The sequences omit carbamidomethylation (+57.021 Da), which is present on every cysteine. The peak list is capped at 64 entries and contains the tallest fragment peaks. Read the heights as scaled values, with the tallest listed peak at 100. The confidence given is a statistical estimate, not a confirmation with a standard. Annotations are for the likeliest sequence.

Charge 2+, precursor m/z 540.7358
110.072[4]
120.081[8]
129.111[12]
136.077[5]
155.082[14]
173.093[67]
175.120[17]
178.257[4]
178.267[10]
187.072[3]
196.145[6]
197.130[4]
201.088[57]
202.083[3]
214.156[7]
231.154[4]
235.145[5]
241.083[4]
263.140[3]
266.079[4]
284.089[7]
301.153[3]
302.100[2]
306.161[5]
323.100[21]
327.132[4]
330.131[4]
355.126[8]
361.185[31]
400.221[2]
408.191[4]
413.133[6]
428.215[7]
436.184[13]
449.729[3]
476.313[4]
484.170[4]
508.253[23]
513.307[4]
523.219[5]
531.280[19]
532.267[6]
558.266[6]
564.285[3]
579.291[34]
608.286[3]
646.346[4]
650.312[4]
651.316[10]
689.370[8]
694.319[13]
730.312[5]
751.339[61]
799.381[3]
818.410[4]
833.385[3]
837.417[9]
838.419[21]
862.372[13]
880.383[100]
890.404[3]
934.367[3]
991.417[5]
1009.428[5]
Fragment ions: y1 +R = 175.120, y3 +GE = 361.185, y4 +F = 508.253, y5 +A = 579.291, y6 +D = 694.319, y7 +G = 751.339, y8 +E = 880.383, y9 +E = 1009.428, b2 +AE = 201.088, b3 +E = 330.131, y8-H2O = 862.372, y9-H2O = 991.417, b5-H2O = 484.170, a2 = 173.093, int. EG = 187.072, int. EGD-H2O = 284.089, int. EGD = 302.100, F immonium = 120.081
Peptide: AEEGDAFGER (0.99)
Calculated mass: 1079.4520 Da | Matched intensity: 61% | Observed mass: 1079.457 Da | Order taken from the database: G8-E9

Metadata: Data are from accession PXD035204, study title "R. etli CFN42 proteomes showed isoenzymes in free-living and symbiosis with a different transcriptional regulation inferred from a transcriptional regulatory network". Material from Rhizobium etli CFN 42 was analysed. Conditions of this sample: strain: CFN42; material: bacteroids from root nodules; setting: symbiosis with Phaseolus vulgaris; time: 18 days post-inoculation. Enzyme used for proteolysis: trypsin. Measured on LTQ (HCD).